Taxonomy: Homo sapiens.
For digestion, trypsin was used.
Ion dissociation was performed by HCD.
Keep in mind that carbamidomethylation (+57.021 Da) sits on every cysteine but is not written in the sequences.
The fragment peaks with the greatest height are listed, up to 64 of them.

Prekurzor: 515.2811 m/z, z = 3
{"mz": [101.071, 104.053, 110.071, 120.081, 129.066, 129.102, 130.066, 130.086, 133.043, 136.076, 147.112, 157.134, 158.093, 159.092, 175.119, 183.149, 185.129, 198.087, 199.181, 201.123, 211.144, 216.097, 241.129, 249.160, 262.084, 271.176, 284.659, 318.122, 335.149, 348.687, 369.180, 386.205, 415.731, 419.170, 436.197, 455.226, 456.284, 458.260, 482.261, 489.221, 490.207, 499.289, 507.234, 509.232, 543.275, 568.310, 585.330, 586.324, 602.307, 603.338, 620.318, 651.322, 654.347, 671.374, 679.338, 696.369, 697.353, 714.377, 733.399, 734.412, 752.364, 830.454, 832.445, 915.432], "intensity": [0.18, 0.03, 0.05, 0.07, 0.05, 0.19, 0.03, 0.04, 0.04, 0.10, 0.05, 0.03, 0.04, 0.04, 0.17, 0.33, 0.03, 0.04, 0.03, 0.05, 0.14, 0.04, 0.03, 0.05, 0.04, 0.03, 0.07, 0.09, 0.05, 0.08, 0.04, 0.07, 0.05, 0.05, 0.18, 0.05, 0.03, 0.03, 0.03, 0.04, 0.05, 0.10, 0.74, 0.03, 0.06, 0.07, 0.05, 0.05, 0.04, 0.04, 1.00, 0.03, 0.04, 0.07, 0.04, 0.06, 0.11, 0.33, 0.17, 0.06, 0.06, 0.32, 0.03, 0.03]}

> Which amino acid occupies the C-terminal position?
Arginine, R.

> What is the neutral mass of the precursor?
M = (m/z − 1.00728) × 3 = 1542.821 Da.

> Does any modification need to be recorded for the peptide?
Yes. Modification(s): carbamylation on the N-terminus.

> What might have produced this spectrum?
(+43.01)-KVDLSQPLIATCR
Match confidence: firm

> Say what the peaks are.
620.318  y5+
507.234  y4+
183.149  int PL-CO
714.377  b6+
830.454  y7+
101.071  imm Q
436.197  y3+
733.399  y6+
175.119  y1+
211.144  int PL
697.353  b6-NH3+
499.289  b4+
318.122  y2-NH3+
348.687  b6-H2O++
386.205  b3+
284.659  b5-H2O++
568.310  b5-H2O+
696.369  b6-H2O+
419.170  y3-NH3+
586.324  b5+
490.207  y4-NH3+
201.123  int LS
335.149  y2+
415.731  y7++
198.087  int SQ-H2O
133.043  imm C(cam)
489.221  y4-H2O+
369.180  b3-NH3+
602.307  y5-H2O+
216.097  int SQ
262.084  int TC
158.093  y1-NH3+
482.261  b4-NH3+
157.134  int IA-CO
271.176  b2+
185.129  int IA

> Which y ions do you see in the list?
y1, y2, y3, y4, y5, y6 and y7.